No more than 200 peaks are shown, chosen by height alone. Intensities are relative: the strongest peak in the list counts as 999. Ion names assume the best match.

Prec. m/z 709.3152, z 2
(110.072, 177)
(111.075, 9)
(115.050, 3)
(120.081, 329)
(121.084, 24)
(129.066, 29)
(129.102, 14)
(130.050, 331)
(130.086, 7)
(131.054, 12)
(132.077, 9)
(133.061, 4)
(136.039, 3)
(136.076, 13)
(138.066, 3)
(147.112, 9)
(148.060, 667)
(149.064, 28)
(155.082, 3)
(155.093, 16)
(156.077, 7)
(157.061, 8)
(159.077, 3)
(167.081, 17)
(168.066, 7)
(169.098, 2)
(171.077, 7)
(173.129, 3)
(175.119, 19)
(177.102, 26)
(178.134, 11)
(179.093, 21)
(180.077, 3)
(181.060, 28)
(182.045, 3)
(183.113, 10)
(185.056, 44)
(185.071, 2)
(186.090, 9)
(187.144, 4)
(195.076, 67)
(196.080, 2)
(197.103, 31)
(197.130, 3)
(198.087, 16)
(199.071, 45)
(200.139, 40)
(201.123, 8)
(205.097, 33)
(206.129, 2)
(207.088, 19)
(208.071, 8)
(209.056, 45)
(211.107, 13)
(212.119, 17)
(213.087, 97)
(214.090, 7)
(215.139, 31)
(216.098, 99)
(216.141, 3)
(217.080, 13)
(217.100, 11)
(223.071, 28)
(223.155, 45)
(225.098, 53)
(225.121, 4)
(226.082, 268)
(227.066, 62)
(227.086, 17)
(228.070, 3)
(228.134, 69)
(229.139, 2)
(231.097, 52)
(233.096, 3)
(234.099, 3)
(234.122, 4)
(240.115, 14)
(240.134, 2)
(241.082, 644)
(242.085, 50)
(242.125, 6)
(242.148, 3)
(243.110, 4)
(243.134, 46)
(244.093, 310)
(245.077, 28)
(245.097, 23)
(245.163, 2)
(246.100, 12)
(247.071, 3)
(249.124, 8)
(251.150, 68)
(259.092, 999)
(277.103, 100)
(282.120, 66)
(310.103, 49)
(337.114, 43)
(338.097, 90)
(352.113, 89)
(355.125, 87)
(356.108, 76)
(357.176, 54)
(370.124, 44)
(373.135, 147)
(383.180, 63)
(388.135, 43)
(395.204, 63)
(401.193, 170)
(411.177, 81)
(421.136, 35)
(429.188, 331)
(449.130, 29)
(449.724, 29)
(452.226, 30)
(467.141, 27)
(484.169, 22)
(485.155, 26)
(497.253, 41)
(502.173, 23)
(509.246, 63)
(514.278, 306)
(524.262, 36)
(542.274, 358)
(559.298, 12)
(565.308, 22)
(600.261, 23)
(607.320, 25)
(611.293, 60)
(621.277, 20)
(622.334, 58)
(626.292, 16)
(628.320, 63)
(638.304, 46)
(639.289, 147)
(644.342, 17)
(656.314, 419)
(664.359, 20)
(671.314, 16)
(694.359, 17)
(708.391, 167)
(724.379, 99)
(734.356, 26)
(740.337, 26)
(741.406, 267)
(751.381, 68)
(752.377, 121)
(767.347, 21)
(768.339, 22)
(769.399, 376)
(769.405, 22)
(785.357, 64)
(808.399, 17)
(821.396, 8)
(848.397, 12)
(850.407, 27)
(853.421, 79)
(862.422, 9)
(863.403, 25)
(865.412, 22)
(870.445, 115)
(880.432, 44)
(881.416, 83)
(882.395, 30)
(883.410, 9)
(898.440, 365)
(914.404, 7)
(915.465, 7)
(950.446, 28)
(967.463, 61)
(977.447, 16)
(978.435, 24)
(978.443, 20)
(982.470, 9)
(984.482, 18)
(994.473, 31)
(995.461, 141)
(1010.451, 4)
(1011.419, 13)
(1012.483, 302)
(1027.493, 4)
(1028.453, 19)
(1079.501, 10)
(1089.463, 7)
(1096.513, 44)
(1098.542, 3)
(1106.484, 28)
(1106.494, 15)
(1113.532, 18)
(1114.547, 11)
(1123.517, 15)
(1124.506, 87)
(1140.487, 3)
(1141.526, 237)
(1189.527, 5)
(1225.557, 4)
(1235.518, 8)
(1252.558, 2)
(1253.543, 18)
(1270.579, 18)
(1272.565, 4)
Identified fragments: 148.060 -> y(1); 277.103 -> y(2); 205.097 -> b(2); 429.188 -> b(4); 542.274 -> b(5); 656.314 -> b(6); 769.399 -> b(7); 898.440 -> b(8); 449.724 -> b(8)(2+); 1012.483 -> b(9); 1141.526 -> b(10); 1270.579 -> b(11); 130.050 -> y(1)-H2O; 259.092 -> y(2)-H2O; 388.135 -> y(3)-H2O; 502.173 -> y(4)-H2O; 411.177 -> b(4)-H2O; 524.262 -> b(5)-H2O; 638.304 -> b(6)-H2O; 639.289 -> b(6)-NH3; 751.381 -> b(7)-H2O; 752.377 -> b(7)-NH3; 880.432 -> b(8)-H2O; 881.416 -> b(8)-NH3; 994.473 -> b(9)-H2O; 995.461 -> b(9)-NH3; 1123.517 -> b(10)-H2O; 1124.506 -> b(10)-NH3; 1252.558 -> b(11)-H2O; 1253.543 -> b(11)-NH3; 177.102 -> a(2); 401.193 -> a(4); 514.278 -> a(5); 628.320 -> a(6); 741.406 -> a(7); 870.445 -> a(8); 1113.532 -> a(10); 197.103 -> int. SH-CO; 200.139 -> int. IN-CO; 207.088 -> int. SH-H2O; 215.139 -> int. LE-CO; 216.098 -> int. EN-CO; 223.155 -> int. HI-CO; 225.098 -> int. SH; 226.082 -> int. EN-H2O; 228.134 -> int. IN; 243.134 -> int. LE; 244.093 -> int. EN; 251.150 -> int. HI; 282.120 -> int. GSH; 355.125 -> int. ENE-H2O; 357.176 -> int. NLE; 373.135 -> int. ENE; 395.204 -> int. GSHI; 452.226 -> int. SHIN; 110.072 -> imm H; 120.081 -> imm F; 111.075 -> imm H M+1; 121.084 -> imm F M+1; 131.054 -> y(1)-H2O M+1; 149.064 -> y(1) M+1; 216.141 -> int. LE-CO M+1; 217.100 -> int. EN-CO M+1; 227.086 -> int. EN-H2O M+1; 229.139 -> int. IN M+1; 245.097 -> int. EN M+1
Proposed sequence: FGSHINLENEEE [high, 99%]
Elemental formula: C60H88N16O24
Theoretical neutral mass: 1416.6157 Da
Matched intensity: 70%
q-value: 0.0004
Protein: Prefoldin subunit 4 (LOC126910662, A0A2H1VXB2)
Residues: 124-135
Protein's organism: Spodoptera frugiperda

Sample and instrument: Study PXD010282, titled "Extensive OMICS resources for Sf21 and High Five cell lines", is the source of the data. Species listed for the study: Spodoptera frugiperda and Trichoplusia ni. Digestion enzyme: trypsin. Where isotope peaks gave a fragment's charge, it was converted to its singly charged m/z.